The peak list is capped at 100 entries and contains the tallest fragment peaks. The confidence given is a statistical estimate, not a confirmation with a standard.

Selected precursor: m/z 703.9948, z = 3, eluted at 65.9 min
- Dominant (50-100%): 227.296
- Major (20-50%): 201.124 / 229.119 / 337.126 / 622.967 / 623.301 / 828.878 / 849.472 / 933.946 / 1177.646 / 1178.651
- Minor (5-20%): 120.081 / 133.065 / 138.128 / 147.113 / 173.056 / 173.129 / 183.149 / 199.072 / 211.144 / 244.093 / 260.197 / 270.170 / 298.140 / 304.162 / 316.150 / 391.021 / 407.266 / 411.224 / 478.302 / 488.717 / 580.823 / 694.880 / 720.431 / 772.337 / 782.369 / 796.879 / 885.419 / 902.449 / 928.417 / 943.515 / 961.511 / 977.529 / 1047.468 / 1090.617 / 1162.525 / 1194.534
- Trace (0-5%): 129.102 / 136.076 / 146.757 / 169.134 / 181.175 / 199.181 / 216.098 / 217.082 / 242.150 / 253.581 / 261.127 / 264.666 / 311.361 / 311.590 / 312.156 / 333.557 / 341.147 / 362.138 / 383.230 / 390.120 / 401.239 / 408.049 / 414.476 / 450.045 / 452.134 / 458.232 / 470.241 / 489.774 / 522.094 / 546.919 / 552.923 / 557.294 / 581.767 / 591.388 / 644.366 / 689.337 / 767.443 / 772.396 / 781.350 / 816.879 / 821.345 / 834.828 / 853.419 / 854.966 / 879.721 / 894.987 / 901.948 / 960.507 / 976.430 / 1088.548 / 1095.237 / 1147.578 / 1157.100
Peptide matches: {"N[+0.9840]GAPIIM[+15.9949]SFPHFYQADER": "95%"}
Monoisotopic mass: 2108.9626 Da; Error: -0.0 ppm; Matched intensity: 28%; Backbone bonds with an ion: 9 of 17; Protein match: Lysosome membrane protein 2 (SCARB2, Q14108); Protein positions: 331-348; Order not fixed by the main ion series: N1-G2, M7-F9, P10-H11, Y13-D16, E17-R18
Fragment matches:
  623.30 y15+++ iso1
  622.97 y15+++
  933.95 y15++
  828.88 y13++
  120.08 imm. F
  304.16 y2
  173.06 b2
  1162.53 y9
  772.34 y12++
  1047.47 y8-H2O
  796.88 y13-CH4SO++
  902.45 y15-CH4SO++ iso1
  244.09 b3
  928.42 y7
  885.42 y14++
  901.95 y15-CH4SO++
  216.10 a3
  581.77 y9++
  136.08 imm. Y
  781.35 y6
  341.15 b4
  853.42 y14-CH4SO++

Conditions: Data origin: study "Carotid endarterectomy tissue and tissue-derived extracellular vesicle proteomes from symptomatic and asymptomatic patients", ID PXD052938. The sample analysed here came from Homo sapiens. Tissue was pulverised and extracted in RIPA buffer. EVs were isolated by collagenase digestion, size exclusion chromatography and density gradient ultracentrifugation. Digestion used the PreOmics iST kit (Lys-C/trypsin). Label-free LC-MS/MS was run on an Orbitrap Exploris 480. The peptides result from digestion with trypsin. MS instrument: Orbitrap Exploris 480 | fragmentation: HCD.